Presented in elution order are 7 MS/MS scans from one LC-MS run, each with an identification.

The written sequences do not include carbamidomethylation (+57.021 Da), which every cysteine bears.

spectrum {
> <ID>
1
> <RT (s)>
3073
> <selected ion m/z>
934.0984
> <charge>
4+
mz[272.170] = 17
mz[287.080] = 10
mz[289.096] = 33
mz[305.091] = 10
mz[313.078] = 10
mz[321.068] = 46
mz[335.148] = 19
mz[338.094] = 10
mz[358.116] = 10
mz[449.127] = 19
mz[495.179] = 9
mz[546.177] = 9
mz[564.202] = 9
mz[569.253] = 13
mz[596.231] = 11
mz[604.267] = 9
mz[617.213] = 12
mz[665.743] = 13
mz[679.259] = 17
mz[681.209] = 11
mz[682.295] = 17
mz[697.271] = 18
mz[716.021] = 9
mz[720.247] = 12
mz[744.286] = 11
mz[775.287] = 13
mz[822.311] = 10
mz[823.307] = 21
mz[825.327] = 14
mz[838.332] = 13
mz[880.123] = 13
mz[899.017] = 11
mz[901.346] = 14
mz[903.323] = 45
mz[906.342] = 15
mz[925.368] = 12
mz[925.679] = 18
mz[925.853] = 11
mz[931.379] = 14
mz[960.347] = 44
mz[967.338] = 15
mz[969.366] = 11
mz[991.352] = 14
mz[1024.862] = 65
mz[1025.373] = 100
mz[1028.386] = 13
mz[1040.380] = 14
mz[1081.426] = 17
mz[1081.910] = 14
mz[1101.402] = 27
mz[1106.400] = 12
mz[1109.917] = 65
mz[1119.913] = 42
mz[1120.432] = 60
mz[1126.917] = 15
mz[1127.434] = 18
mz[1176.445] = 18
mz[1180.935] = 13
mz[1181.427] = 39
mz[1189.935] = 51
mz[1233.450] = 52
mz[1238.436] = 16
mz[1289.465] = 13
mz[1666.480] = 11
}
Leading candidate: VSSCCGSVSSEQSCGLENCCRPSCCQTTCCR
Confidence in the match: 0.90
Also possible: none in contention
Ion assignments:
  287.08 int(CGS-H2O)
  289.10 int(CQ)
  305.09 int(CGS)
  321.07 int(CC)
  335.15 y2+
  449.13 int(CCQ)
  495.18 y3+
  564.20 y8-H2O++
  596.23 y4+
  679.26 y5-H2O+
  697.27 y5+
  720.25 b7-H2O+
  823.31 y12++
  825.33 y6+
  903.32 y13++
  906.34 b9-H2O+
  960.35 y14++
  967.34 y7-H2O+
  1024.86 y15++
  1025.37 y15++ M+1
  1028.39 y25+++
  1101.40 y17-NH3++
  1109.92 y17++
  1180.94 y18-H2O++
  1181.43 y18-NH3++
  1189.94 y18++
  1233.45 y19++

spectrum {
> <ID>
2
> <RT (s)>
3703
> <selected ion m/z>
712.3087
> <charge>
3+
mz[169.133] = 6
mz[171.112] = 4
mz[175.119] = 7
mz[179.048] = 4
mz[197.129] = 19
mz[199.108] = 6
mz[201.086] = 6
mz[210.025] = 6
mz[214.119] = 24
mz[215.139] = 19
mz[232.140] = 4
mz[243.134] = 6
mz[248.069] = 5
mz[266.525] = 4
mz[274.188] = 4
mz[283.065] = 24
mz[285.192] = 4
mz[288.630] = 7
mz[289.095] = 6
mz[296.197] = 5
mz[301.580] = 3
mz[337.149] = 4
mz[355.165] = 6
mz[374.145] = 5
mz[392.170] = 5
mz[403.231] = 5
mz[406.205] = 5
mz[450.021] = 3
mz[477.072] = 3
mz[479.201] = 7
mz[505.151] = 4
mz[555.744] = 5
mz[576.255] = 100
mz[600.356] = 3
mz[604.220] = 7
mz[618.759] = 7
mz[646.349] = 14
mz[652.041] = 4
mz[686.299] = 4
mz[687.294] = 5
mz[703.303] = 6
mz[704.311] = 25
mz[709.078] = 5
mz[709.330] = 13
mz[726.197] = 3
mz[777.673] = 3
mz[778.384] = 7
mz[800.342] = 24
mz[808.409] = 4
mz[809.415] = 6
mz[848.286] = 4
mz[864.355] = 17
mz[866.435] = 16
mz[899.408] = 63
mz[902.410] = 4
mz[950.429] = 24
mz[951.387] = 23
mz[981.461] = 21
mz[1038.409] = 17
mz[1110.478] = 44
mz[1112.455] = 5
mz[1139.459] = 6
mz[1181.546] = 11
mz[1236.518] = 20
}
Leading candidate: VPVPSCCVPTSSCQPSCGR
Confidence in the match: 0.99
Also possible: none in contention
Ion assignments:
  169.13 a2+
  171.11 int(PT-CO)
  175.12 y1+
  197.13 b2+
  199.11 int(PT)
  232.14 y2+
  248.07 int(SC)
  288.63 y5++
  289.10 int(CQ)
  296.20 b3+
  392.17 y3+
  479.20 y4+
  505.15 int(PSCC)
  576.26 y5+
  604.22 int(PSCCV)
  618.76 y11++
  686.30 y6-H2O+
  687.29 y6-NH3+
  704.31 y6+
  800.34 b7+
  864.36 y7+
  899.41 b8+
  951.39 y8+
  1038.41 y9+
  1139.46 y10+
  1236.52 y11+

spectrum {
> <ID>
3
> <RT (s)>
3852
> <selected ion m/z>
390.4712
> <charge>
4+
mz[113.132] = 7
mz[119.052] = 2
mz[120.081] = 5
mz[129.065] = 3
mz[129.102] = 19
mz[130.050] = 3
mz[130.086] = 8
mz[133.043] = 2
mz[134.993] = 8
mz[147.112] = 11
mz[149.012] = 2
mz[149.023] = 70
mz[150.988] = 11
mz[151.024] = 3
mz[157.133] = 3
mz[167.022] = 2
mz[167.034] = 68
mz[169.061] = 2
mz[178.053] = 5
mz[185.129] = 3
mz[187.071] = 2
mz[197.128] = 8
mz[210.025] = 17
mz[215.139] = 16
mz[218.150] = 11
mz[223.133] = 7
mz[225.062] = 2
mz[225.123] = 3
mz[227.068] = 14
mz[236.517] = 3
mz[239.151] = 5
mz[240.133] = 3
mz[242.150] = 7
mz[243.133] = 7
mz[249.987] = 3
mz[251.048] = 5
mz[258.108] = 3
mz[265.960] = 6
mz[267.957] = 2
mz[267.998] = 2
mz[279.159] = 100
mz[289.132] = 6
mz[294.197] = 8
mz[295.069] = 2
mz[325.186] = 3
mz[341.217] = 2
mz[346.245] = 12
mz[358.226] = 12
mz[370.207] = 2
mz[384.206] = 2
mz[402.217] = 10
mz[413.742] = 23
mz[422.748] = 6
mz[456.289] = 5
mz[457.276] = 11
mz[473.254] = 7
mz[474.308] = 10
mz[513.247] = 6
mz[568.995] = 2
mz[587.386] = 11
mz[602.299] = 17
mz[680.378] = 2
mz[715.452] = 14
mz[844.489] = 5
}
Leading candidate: CKLAELEGALQKAK
Confidence in the match: 0.99
Also possible: none in contention
Ion assignments:
  129.10 y1-H2O+
  130.09 y1-NH3+
  133.04 a1+
  147.11 y1+
  218.15 y2+
  239.15 y7+++
  242.15 int(GAL)
  258.11 int(EGA)
  289.13 b2+
  294.20 y5++
  346.25 y3+
  358.23 y7++
  370.21 int(GALQ)
  384.21 b3-H2O+
  402.22 b3+
  413.74 y8-H2O++
  422.75 y8++
  456.29 y4-H2O+
  457.28 y4-NH3+
  473.25 b4+
  474.31 y4+
  587.39 y5+
  602.30 b5+
  715.45 y7+
  844.49 y8+

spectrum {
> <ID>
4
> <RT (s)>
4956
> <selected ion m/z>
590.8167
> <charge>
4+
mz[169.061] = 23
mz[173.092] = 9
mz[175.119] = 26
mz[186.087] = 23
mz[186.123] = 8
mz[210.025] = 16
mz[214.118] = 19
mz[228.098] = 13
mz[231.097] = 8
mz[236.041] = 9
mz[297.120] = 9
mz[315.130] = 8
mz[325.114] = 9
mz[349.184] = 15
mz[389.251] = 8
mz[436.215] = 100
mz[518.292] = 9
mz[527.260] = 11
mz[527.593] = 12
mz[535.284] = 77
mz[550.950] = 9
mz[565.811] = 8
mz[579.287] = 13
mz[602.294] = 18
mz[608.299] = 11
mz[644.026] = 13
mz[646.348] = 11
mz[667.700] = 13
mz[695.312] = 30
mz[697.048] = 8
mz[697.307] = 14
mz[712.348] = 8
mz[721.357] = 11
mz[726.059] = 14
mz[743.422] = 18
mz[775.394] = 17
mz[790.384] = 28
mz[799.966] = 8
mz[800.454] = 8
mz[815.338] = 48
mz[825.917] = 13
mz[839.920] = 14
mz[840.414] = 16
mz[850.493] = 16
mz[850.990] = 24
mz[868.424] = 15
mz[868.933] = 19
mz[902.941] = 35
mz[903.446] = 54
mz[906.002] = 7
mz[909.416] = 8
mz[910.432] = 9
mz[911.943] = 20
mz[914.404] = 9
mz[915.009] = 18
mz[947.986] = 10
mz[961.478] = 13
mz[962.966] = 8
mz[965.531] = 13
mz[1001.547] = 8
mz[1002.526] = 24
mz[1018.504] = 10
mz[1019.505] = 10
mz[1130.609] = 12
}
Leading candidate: ANSSATETINKLKVQEQELTR
Confidence in the match: 0.99
Also possible: none in contention
Ion assignments:
  169.06 b2-NH3+
  175.12 y1+
  186.09 b2+
  186.12 y3-H2O++
  389.25 y3+
  518.29 y4+
  565.81 y9++
  644.03 y16+++
  646.35 y5+
  667.70 y17+++
  743.42 y12++
  775.39 y6+
  799.97 y13++
  850.49 y14++
  850.99 y14++ M+1
  903.45 y7+
  906.00 y15-H2O++
  915.01 y15++
  965.53 y16++
  1002.53 y8+
  1130.61 y9+
Probably co-isolated: LCEGVEAVNVCVSSSR, 3+, precursor 589.28. Ions: y3+ 349.18, y4+ 436.22, y5+ 535.28, y6+ 695.31

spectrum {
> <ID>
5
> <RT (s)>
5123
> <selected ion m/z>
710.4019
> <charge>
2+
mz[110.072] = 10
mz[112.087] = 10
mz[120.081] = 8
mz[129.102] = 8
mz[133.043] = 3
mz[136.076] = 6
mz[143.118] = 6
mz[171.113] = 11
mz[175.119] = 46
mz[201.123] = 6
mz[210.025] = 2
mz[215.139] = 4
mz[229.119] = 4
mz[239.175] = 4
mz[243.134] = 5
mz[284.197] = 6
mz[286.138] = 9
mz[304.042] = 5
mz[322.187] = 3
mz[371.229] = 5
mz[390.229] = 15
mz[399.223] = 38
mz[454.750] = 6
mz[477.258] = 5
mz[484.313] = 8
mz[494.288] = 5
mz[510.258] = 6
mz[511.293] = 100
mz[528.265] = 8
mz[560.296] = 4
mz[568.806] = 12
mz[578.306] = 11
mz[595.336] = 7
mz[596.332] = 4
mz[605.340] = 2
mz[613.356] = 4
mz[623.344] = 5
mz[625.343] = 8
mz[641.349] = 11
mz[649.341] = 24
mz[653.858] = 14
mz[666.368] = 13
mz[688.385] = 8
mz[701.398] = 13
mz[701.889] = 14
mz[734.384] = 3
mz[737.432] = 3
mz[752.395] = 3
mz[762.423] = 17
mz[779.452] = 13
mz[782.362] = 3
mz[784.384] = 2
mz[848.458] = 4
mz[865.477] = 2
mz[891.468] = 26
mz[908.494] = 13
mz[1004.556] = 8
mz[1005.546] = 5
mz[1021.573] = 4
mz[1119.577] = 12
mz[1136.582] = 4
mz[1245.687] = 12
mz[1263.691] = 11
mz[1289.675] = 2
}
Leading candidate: LGLDIEIATYRR
Confidence in the match: 0.99
Also possible: none in contention
Ion assignments:
  112.09 immonium R-NH3
  136.08 immonium Y
  143.12 a2+
  171.11 b2+
  175.12 y1+
  201.12 int(LD-CO)
  215.14 int(IE-CO)
  229.12 int(LD)
  243.13 int(IE)
  284.20 b3+
  286.14 int(GLD)
  371.23 a4+
  390.23 y6++
  399.22 b4+
  454.75 y7++
  477.26 y3-NH3+
  494.29 y3+
  511.29 y8++
  560.30 y9-NH3++
  568.81 y9++
  578.31 y4-NH3+
  595.34 y4+
  613.36 a6+
  623.34 b11++
  625.34 y10++
  641.35 b6+
  649.34 y5-NH3+
  653.86 y11++
  666.37 y5+
  701.40 prec-H2O++
  701.89 prec-NH3++
  762.42 y6-NH3+
  779.45 y6+
  891.47 y7-NH3+
  908.49 y7+
  1004.56 y8-NH3+
  1021.57 y8+
  1119.58 y9-NH3+
  1245.69 b11+
  1289.68 y11-NH3+

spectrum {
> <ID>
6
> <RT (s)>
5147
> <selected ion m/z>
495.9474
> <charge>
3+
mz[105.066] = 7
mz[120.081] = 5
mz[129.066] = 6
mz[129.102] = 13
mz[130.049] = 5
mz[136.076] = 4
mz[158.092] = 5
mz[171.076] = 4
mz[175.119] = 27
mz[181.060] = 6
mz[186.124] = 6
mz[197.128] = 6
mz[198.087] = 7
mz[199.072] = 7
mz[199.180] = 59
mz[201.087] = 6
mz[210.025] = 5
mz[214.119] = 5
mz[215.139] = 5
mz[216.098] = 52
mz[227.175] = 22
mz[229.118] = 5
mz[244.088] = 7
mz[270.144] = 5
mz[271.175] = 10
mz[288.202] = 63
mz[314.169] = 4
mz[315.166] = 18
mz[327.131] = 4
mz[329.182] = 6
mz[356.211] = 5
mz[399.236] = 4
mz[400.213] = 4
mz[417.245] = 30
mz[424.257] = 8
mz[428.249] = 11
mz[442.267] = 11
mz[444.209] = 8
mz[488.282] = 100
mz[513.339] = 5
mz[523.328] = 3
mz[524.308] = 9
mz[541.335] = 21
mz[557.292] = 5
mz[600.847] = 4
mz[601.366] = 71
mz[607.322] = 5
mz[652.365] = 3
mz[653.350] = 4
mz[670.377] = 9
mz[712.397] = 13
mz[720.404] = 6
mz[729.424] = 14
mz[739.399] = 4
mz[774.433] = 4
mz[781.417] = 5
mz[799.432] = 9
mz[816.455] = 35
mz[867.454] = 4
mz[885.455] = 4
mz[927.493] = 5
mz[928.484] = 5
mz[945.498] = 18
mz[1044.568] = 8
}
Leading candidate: LITNVESQLAEIR
Confidence in the match: 0.99
Also possible: none in contention
Ion assignments:
  158.09 y1-NH3+
  175.12 y1+
  186.12 int(NV-CO)
  197.13 int(IT-H2O)
  198.09 int(TN-H2O)
  199.18 a2+
  201.09 int(AE)
  214.12 int(NV)
  215.14 int(IT)
  216.10 int(TN)
  227.18 b2+
  229.12 int(VE)
  271.18 y2-NH3+
  288.20 y2+
  314.17 int(LAE)
  315.17 int(TNV)
  329.18 int(ITN)
  356.21 y6-H2O++
  399.24 y3-H2O+
  417.25 y3+
  424.26 b4-H2O+
  428.25 int(ITNV)
  442.27 b4+
  444.21 int(TNVE)
  488.28 y4+
  513.34 a5+
  523.33 b5-H2O+
  524.31 b5-NH3+
  541.34 b5+
  601.37 y5+
  652.37 b6-H2O+
  653.35 b6-NH3+
  670.38 b6+
  712.40 y6-NH3+
  729.42 y6+
  739.40 b7-H2O+
  799.43 y7-NH3+
  816.46 y7+
  867.45 b8-H2O+
  927.49 y8-H2O+
  945.50 y8+
  1044.57 y9+

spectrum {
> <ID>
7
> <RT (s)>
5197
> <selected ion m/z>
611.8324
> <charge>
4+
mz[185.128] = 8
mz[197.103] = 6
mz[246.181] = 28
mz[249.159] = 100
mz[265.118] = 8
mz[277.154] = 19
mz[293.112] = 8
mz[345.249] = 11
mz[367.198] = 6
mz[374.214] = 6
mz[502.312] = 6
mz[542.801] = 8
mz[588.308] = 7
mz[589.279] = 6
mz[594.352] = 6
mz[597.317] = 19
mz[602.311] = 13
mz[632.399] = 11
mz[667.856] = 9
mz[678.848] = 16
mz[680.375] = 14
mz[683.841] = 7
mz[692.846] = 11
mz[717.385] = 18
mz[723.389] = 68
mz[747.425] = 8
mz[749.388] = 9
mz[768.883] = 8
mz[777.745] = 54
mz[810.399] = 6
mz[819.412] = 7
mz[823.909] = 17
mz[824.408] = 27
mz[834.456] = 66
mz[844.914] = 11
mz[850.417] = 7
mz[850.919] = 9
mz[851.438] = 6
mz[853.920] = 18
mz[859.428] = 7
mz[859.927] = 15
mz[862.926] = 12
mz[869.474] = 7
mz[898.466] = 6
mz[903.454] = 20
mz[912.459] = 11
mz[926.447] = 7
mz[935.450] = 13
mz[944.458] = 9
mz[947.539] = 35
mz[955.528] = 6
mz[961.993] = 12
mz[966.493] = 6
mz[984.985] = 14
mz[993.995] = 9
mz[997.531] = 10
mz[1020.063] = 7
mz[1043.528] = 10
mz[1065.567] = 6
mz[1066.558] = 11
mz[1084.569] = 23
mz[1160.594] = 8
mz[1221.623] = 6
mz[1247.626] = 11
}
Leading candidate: LYEEEIRVLQSHISDTSVVVK
Confidence in the match: 0.99
Also possible: none in contention
Ion assignments:
  246.18 y2+
  249.16 a2+
  265.12 int(YE-CO)
  277.15 b2+
  293.11 int(YE)
  345.25 y3+
  374.21 y7++
  542.80 y10++
  594.35 y16+++
  632.40 y6+
  680.38 y18+++
  723.39 y19+++
  747.43 y7+
  749.39 b12++
  777.75 y20+++
  834.46 y8+
  947.54 y9+
  1020.06 y18++

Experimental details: In terms of species, the sample is from Homo sapiens. Sample conditions: material: hair. The sample was digested using trypsin. Instrument and fragmentation method: Q Exactive, HCD.